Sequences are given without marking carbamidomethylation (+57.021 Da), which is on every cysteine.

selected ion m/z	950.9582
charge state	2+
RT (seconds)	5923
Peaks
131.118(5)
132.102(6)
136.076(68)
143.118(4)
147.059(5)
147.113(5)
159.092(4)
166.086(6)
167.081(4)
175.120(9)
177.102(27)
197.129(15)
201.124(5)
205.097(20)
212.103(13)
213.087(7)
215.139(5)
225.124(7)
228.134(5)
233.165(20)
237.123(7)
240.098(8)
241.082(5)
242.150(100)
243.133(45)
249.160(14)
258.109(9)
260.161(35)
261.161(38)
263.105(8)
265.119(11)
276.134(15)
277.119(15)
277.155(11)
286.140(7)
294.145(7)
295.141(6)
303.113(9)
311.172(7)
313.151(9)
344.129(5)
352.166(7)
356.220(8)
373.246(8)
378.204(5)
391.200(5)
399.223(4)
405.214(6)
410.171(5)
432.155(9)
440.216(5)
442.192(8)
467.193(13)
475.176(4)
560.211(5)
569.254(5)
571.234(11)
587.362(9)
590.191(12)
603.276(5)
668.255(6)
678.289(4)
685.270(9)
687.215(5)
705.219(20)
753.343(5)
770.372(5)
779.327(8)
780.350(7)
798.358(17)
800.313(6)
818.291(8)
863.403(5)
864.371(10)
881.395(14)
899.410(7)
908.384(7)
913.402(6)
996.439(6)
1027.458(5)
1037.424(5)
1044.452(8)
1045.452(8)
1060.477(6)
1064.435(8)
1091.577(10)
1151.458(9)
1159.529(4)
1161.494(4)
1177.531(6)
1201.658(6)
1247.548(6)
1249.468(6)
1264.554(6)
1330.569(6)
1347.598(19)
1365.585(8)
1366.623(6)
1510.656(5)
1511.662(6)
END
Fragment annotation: 132.10 y(1)+ +L, 260.16 y(2)+ +Q, 373.25 y(3)+ +L, 205.10 b(2)+ +GF, 352.17 b(3)+ +F, 467.19 b(4)+ +D, 678.29 b(6)+ +PN, 779.33 b(7)+ +T, 908.38 b(8)+ +E, 1037.42 b(9)+ +E, 1151.46 b(10)+ +N, 1264.55 b(11)+ +L, 1365.59 b(12)+ +T, 242.15 y(2)-H2O+, 243.13 y(2)-NH3+, 356.22 y(3)-NH3+, 1347.60 b(12)-H2O+, 1510.66 b(13)-H2O+, 177.10 a(2)+, 295.14 internal PNT-H2O, 313.15 internal PNT, 378.20 internal LTY, 405.21 internal YLQ, 410.17 internal FFD, 442.19 internal PNTE, 571.23 internal PNTEE, 136.08 Imm-Y, 1511.66 b(13)-H2O+ isotope
Best candidate: GFFDPNTEENLTYLQL (prob. 99%)
Formula: C87H125N19O29
Precursor mass error: +6.7 ppm
Share of listed intensity explained: 44%
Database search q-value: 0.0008
Observed mass: 1899.902 Da
Specificity: one end was not made by the enzyme
Stretches of unproven order: G1-F2, P5-N6

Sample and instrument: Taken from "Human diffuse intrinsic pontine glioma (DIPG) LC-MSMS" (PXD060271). Organism: Homo sapiens. Whole cell lysates pulled down with anti-Flag affinity gel; eluates run on SDS-PAGE, Coomassie-stained, all bands excised and in-gel digested; LC-MS/MS on Q Exactive HF; proteins searched against human UniProt at 1% FDR. Experimental condition: material: cells; extract: anti-Flag immunoprecipitation. Protein cleavage by trypsin. Spectra were recorded on Q Exactive HF using HCD fragmentation.